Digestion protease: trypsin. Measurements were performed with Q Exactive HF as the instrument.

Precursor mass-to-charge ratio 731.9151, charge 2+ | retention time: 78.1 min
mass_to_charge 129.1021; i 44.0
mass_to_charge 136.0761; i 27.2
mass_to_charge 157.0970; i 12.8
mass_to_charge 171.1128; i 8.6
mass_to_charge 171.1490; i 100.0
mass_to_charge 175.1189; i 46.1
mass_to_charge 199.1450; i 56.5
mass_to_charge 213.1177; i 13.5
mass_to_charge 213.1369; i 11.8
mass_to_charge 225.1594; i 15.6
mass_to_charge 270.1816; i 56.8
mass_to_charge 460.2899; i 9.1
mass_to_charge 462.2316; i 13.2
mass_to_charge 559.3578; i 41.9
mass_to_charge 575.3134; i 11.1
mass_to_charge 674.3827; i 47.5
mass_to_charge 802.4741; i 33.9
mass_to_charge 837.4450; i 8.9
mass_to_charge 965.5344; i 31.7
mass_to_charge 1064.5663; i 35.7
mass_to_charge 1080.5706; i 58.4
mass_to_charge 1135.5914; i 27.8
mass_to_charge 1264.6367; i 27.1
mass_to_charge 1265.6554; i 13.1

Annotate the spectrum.
y1: 175.1189
y4: 460.2899
y5: 559.3578
y6: 674.3827
y7: 802.4741
y8: 965.5344
y9: 1080.5706
b2: 157.0970
b3: 270.1816
a2: 129.1021
internal GL: 171.1128
imm. Y: 136.0761

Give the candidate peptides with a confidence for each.
VGLIDYKDVATLR
P(correct): 99%
Not ruled out: none found
Likely also present: VVEAGGLYVLGTER (2+), giving b2 199.1450, y4 462.2316, y5 575.3134, y7 837.4450, y10 1064.5663